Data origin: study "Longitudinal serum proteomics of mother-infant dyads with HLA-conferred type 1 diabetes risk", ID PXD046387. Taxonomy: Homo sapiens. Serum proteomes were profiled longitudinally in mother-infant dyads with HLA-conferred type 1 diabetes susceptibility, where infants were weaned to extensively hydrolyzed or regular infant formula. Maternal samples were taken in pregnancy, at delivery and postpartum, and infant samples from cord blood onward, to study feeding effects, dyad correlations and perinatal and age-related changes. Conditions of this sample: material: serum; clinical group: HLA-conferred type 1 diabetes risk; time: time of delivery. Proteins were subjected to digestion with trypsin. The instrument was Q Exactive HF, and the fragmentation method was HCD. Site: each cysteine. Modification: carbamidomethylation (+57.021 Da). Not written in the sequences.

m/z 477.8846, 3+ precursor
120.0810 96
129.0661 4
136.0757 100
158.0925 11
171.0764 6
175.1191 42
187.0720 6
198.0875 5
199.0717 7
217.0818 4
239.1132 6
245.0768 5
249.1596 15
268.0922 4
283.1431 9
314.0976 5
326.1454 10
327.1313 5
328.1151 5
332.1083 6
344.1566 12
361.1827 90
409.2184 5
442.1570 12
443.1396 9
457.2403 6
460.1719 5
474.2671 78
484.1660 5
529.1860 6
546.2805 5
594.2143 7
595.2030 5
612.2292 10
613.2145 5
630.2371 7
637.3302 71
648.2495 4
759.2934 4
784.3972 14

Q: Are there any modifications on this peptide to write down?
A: No modification to report.

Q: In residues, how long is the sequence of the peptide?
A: A total of 12 residues.

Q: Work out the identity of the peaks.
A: 136.0757 immonium Y; 120.0810 immonium F; 361.1827 y3; 474.2671 y4; 637.3302 y5; 175.1191 y1; 784.3972 y6; 344.1566 y3-NH3; 442.1570 b4-H2O; 158.0925 y1-NH3; 443.1396 b4-NH3; 199.0717 b2-NH3; 630.2371 b6-H2O; 332.1083 internal-SED; 529.1860 b5-H2O; 457.2403 y4-NH3; 187.0720 internal-GE; 198.0875 b2-H2O; 327.1313 b3-H2O; 328.1151 b3-NH3; 460.1719 b4; 245.0768 internal-ED; 314.0976 internal-SED-H2O; 648.2495 b6; 217.0818 internal-SE

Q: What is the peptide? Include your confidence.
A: QSEDSTFYLGER
Estimated probability: 99%

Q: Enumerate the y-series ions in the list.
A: y1, y3, y4, y5 and y6.

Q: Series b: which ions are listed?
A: b4 and b6.

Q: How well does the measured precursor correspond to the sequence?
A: Calculated m/z: 477.8844; error: +0.4 ppm.